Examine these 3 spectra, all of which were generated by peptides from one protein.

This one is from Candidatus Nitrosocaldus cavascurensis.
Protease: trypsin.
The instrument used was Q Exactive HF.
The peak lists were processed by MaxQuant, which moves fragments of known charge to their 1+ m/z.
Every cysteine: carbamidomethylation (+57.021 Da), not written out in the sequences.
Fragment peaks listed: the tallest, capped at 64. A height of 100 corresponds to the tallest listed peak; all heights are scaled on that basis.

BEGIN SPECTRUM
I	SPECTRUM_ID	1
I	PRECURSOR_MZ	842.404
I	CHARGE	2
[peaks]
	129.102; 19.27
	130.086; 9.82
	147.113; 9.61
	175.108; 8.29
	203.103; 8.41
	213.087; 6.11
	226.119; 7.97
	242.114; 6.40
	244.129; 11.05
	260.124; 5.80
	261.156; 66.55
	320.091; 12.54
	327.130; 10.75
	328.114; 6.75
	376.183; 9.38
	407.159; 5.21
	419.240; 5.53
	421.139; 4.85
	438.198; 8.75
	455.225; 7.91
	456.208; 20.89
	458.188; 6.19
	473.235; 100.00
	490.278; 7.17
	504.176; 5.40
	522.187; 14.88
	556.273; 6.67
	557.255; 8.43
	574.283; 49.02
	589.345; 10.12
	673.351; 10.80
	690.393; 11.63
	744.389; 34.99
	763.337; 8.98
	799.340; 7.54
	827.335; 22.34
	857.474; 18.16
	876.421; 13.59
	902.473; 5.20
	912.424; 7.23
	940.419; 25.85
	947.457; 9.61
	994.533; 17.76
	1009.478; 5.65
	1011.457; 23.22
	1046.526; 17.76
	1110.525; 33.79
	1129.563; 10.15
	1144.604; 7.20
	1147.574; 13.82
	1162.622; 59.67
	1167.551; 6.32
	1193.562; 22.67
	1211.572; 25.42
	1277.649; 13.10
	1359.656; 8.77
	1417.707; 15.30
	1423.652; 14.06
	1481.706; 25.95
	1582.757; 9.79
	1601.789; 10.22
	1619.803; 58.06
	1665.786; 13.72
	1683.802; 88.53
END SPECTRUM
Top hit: TTGM[+15.9949]DPAHIAVTPDNK - near certain
Fragment annotation:
y1-H2O: 129.102
y1-NH3: 130.086
y1: 147.113
a2: 175.108
b2: 203.103
internal-DP: 213.087
b3-H2O: 242.114
y2-NH3: 244.129
b3: 260.124
y2: 261.156
internal-GM[+15.9949]D: 320.091
internal-PDN: 327.130
y3: 376.183
b4: 407.159
internal-PAHI: 419.240
internal-TGM[+15.9949]D: 421.139
y4-H2O: 455.225
y4-NH3: 456.208
b5-CH4SO: 458.188
y4: 473.235
internal-PAHIA: 490.278
b5-H2O: 504.176
b5: 522.187
y5-H2O: 556.273
y5-NH3: 557.255
y5: 574.283
internal-PAHIAV: 589.345
y6: 673.351
y7: 744.389
b8-CH4SO: 763.337
a8: 799.340
b8: 827.335
y8: 857.474
b9-CH4SO: 876.421
a9: 912.424
b9: 940.419
b10-CH4SO: 947.457
y9: 994.533
b10: 1011.457
b11-CH4SO: 1046.526
b11: 1110.525
y11-H2O: 1144.604
b12-CH4SO: 1147.574
y11: 1162.622
b12-H2O: 1193.562
b12: 1211.572
y12: 1277.649
b14-CH4SO: 1359.656
y14-CH4SO: 1417.707
b14: 1423.652
y14: 1481.706
y15: 1582.757
parent: 1683.802

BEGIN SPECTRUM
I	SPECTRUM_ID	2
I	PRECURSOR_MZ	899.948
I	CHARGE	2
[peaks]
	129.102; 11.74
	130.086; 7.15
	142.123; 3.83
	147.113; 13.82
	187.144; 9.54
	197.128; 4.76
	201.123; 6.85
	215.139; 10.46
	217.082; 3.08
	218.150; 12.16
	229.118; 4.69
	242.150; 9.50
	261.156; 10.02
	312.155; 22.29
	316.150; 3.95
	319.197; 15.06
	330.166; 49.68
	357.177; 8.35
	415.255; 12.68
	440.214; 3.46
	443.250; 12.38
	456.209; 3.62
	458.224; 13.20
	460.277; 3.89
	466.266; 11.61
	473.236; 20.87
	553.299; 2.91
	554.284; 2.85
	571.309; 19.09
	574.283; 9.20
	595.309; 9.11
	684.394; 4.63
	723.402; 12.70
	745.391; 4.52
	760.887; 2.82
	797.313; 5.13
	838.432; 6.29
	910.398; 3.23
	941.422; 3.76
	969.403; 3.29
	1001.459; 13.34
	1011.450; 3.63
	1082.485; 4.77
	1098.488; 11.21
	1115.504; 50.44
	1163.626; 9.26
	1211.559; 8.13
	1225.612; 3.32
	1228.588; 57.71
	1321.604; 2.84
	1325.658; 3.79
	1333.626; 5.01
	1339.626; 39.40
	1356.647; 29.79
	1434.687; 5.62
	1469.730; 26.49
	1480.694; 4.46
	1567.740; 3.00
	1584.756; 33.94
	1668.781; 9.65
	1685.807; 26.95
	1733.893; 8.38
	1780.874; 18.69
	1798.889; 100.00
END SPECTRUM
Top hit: ITDLQLNM[+31.9898]DKEFTAK - very likely
Fragment annotation:
y1-H2O: 129.102
y1-NH3: 130.086
y1: 147.113
a2: 187.144
b2-H2O: 197.128
y2-NH3: 201.123
b2: 215.139
internal-TD: 217.082
y2: 218.150
internal-DL: 229.118
internal-LQ: 242.150
b3-H2O: 312.155
y3: 319.197
b3: 330.166
internal-DLQ: 357.177
a4: 415.255
b4: 443.250
internal-TDLQ: 458.224
y4: 466.266
b5-H2O: 553.299
b5-NH3: 554.284
b5: 571.309
y5: 595.309
b6: 684.394
y6: 723.402
y7: 838.432
y8: 1001.459
y9: 1115.504
y10-NH3: 1211.559
y10: 1228.588
b11: 1333.626
y11-NH3: 1339.626
y11: 1356.647
y12: 1469.730
b12: 1480.694
y13-NH3: 1567.740
y13: 1584.756
y14-NH3: 1668.781
y14: 1685.807
parent: 1798.889

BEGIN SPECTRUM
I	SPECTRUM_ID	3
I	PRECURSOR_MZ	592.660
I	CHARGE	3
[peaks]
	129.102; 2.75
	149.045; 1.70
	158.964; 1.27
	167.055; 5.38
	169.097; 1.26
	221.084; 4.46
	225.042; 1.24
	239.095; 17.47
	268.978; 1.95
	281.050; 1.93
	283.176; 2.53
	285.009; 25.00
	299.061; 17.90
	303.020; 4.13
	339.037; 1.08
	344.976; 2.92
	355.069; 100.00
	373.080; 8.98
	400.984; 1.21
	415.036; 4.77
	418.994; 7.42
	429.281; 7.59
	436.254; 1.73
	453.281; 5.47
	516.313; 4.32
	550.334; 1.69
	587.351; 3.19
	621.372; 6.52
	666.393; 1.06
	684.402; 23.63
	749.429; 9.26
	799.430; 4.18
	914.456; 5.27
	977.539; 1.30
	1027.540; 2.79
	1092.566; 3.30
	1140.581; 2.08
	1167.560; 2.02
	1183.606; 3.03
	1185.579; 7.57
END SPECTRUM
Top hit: KPINPAQLDDPASPGKK - near certain
Fragment annotation:
y1-H2O: 129.102
internal-PGK: 283.176
y4: 429.281
b4-NH3: 436.254
b4: 453.281
y5: 516.313
b5: 550.334
y6: 587.351
b6: 621.372
y7-H2O: 666.393
y7: 684.402
b7: 749.429
y8: 799.430
y9: 914.456
b9: 977.539
y10: 1027.540
b10: 1092.566

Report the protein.
YNCE-like beta-propeller domain-containing protein (NCAV_0415, A0A2K5APS5).

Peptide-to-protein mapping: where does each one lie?
ITDLQLNMDKEFTAK (211-225), TTGMDPAHIAVTPDNK (400-415), KPINPAQLDDPASPGKK (494-510).

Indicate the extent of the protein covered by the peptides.
That is 48 of 716 residues, so 7%.